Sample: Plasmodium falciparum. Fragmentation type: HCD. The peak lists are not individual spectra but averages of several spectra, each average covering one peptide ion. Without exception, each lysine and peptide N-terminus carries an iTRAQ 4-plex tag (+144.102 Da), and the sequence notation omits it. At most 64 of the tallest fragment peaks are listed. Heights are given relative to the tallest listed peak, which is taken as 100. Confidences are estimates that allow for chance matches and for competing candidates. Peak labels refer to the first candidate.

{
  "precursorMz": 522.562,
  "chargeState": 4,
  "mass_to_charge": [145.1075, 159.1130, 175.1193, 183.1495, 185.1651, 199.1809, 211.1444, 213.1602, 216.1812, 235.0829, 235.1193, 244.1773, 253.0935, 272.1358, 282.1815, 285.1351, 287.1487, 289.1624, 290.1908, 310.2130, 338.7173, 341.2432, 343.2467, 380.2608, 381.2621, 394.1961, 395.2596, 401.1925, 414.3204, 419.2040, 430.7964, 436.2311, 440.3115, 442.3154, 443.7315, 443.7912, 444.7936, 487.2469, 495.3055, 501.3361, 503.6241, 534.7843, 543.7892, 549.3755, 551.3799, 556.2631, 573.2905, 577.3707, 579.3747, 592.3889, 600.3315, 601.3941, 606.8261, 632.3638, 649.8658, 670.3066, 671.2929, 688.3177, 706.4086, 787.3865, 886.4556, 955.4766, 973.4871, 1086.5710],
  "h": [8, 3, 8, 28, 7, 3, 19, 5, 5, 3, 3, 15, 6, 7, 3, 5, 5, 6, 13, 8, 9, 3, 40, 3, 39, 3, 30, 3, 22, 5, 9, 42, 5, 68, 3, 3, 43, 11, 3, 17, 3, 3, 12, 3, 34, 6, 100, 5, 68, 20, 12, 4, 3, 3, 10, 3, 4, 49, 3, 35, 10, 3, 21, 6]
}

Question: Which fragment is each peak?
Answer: y1 +R (175.1193); y2 +N (289.1624); y3 +F (436.2311); y4 +H (573.2905); y4^2 (287.1487); y5 +D (688.3177); y6 +V (787.3865); y6^2 (394.1961); y7 +V (886.4556); y7^2 (443.7315); y8 +S (973.4871); y8^2 (487.2469); y9 +L (1086.5710); y9^2 (543.7892); y10^2 +L (600.3315); y11^2 +V (649.8658); y12^2 +L (706.4086); y13^3 +P (503.6241); b1 +V (244.1773); b2 +V (343.2467); b3 +V (442.3154); b4 +H (579.3747); b4^2 (290.1908); b5^2 +P (338.7173); b6^2 +L (395.2596); b7^2 +V (444.7936); b8^2 +L (501.3361); b10^2 +LS (601.3941); y2-NH3 (272.1358); y3-NH3 (419.2040); y4-NH3 (556.2631); y5-H2O (670.3066); y5-NH3 (671.2929); y8-H2O (955.4766); y9-H2O^2 (534.7843); b10-H2O^2 (592.3889); a1 (216.1812); a3 (414.3204); a4 (551.3799); internal PL-CO (183.1495); internal LV-CO (185.1651); internal PL (211.1444); internal LV (213.1602); internal HP (235.1193); internal DH (253.0935); internal HF (285.1351); internal PLV (310.2130); whole tag (145.1075)

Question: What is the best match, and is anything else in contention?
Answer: VVVHPLVLLSVVDHFNR
Reliability: very high, 99%
Other candidates: none close

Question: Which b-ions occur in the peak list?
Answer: b1, b2, b3, b4, b5, b6, b7, b8 and b10.

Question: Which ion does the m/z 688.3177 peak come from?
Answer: It is y5 at m/z 688.3177: the last 5 residues (DHFNR), charge 1+.

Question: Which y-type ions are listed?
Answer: y1, y2, y3, y4, y5, y6, y7, y8, y9, y10, y11, y12 and y13.